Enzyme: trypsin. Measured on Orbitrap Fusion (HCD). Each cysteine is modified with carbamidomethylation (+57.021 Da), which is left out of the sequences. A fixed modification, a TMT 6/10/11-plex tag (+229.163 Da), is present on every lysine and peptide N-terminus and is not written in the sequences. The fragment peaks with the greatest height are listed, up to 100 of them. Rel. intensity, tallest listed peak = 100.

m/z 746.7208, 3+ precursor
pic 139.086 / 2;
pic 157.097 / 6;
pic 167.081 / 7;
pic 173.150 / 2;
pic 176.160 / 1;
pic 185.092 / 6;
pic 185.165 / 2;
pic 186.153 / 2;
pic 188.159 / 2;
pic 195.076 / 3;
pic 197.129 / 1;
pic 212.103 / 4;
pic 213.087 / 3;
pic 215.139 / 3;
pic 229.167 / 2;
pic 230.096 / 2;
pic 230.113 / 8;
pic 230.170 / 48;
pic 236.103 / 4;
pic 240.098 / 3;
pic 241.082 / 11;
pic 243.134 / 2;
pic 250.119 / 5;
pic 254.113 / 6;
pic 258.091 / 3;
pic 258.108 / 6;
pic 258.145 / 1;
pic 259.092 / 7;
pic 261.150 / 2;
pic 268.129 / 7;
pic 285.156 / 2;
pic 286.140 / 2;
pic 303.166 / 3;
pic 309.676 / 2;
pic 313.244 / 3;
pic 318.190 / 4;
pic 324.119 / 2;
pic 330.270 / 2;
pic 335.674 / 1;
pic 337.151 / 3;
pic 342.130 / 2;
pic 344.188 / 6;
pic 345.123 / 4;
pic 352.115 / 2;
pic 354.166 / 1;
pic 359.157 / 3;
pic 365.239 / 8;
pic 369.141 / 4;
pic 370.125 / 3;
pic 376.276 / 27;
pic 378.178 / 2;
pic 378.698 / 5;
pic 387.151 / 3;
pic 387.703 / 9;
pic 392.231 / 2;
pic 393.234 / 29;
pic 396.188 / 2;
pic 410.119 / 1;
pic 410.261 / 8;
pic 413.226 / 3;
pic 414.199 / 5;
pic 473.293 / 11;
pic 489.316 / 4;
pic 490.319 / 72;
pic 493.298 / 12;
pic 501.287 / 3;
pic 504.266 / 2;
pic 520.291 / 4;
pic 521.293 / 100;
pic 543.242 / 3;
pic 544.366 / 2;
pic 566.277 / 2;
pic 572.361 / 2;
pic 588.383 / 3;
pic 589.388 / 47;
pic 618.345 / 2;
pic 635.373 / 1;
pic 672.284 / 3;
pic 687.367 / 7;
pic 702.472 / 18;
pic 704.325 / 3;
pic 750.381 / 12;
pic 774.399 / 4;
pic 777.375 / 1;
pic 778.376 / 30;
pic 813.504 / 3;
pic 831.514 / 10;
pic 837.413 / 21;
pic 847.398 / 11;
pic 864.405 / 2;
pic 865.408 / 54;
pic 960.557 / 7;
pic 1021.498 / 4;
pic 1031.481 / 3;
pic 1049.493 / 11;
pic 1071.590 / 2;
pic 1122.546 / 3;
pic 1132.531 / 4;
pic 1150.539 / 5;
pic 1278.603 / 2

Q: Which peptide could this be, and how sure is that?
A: YQPCSPSTQEELVNK
Certainty: high

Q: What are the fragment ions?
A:
SP-CO internal: 157.097
SP-H2O internal: 167.081
SP internal: 185.092
TQ-H2O internal: 212.103
EL-CO internal: 215.139
PC-CO internal: 230.096
TQ internal: 230.113
tag ion: 230.170
QE-H2O internal: 240.098
EE-H2O internal: 241.082
EL internal: 243.134
PC internal: 258.091
QE internal: 258.108
EE internal: 259.092
PST-H2O internal: 268.129
PST internal: 286.140
PCS internal: 345.123
TQE internal: 359.157
a1: 365.239
QEE-H2O internal: 369.141
y1: 376.276
QEE internal: 387.151
b1: 393.234
PSTQ internal: 414.199
y2-NH3: 473.293
y2: 490.319
a2: 493.298
b2-NH3: 504.266
b2: 521.293
PSTQE internal: 543.242
y3-NH3: 572.361
y3: 589.388
b3: 618.345
PSTQEE internal: 672.284
y4: 702.472
a4: 750.381
b4: 778.376
y5-H2O: 813.504
y5: 831.514
a5: 837.413
b5-H2O: 847.398
b5: 865.408
y6: 960.557
a7: 1021.498
b7-H2O: 1031.481
b7: 1049.493
y7-NH3: 1071.590
a8: 1122.546
b8-H2O: 1132.531
b8: 1150.539
b9: 1278.603

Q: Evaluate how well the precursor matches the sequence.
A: Taking 746.7207 as the calculated m/z, the error equals +0.1 ppm.

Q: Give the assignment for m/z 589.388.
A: m/z 589.388 corresponds to y3, i.e. the last 3 residues (VNK), charge 1+.

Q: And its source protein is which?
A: Elongation factor G, mitochondrial (Gfm1, Q07803), residues 720 to 734.